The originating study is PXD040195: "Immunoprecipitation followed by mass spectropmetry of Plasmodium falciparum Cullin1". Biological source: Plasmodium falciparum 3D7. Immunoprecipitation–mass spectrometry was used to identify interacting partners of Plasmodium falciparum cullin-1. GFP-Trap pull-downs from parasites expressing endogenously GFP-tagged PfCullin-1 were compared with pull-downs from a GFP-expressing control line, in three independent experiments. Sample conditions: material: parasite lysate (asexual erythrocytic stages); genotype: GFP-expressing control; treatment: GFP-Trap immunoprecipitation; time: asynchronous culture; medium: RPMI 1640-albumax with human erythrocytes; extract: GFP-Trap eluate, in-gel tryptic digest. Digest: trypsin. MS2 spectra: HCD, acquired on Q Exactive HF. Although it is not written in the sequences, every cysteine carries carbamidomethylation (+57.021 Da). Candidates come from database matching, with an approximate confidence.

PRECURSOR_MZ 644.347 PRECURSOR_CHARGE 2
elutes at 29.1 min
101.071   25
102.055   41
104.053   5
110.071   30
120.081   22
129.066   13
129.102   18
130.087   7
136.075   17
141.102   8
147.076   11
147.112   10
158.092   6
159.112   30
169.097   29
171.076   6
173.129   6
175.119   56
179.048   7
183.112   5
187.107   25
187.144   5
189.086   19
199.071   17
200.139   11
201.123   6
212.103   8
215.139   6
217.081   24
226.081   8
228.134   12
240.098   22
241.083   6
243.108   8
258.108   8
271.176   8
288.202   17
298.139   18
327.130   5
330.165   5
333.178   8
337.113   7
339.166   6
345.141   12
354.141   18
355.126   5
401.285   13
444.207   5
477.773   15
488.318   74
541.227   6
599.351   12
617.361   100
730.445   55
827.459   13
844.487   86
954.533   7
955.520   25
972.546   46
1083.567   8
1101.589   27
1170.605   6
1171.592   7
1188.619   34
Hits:
- VSEQNLESLIR, probability 0.99
Modified residues: none
Molecular formula: C54H94N16O20
Cleavages seen: 10 of 10
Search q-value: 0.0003
From protein: Haloacid dehalogenase-like hydrolase (PF3D7_1033400, Q8IJ74)
Location: 39-49
Protein's organism: Plasmodium falciparum
Precursor neutral mass: 1286.679 Da
Interpreted peaks:
101.071   25 imm(Q)
102.055   41 imm(E)
104.053   5 ?
110.071   30 ?
120.081   22 ?
129.066   13 ?
129.102   18 ?
130.087   7 ?
136.075   17 ?
141.102   8 ?
147.076   11 ?
147.112   10 ?
158.092   6 y1-NH3
159.112   30 a2
169.097   29 b2-H2O
171.076   6 ?
173.129   6 SL-CO internal
175.119   56 y1
179.048   7 ?
183.112   5 SL-H2O internal
187.107   25 b2
187.144   5 ?
189.086   19 SE-CO internal
199.071   17 SE-H2O internal
200.139   11 NL-CO internal
201.123   6 SL internal
212.103   8 ?
215.139   6 ?
217.081   24 SE internal
226.081   8 ?
228.134   12 NL internal
240.098   22 EQ-H2O internal
241.083   6 ?
243.108   8 QN internal
258.108   8 EQ internal
271.176   8 y2-NH3
288.202   17 y2
298.139   18 b3-H2O
327.130   5 SEQ-H2O internal
330.165   5 LES internal
333.178   8 ?
337.113   7 ?
339.166   6 ?
345.141   12 SEQ internal
354.141   18 ?
355.126   5 ?
401.285   13 y3
444.207   5 b4
477.773   15 y8-H2O²⁺
488.318   74 y4
541.227   6 b5-NH3
599.351   12 y5-H2O
617.361   100 y5
730.445   55 y6
827.459   13 y7-NH3
844.487   86 y7
954.533   7 y8-H2O
955.520   25 y8-NH3
972.546   46 y8
1083.567   8 ?
1101.589   27 y9
1170.605   6 y10-H2O
1171.592   7 y10-NH3
1188.619   34 y10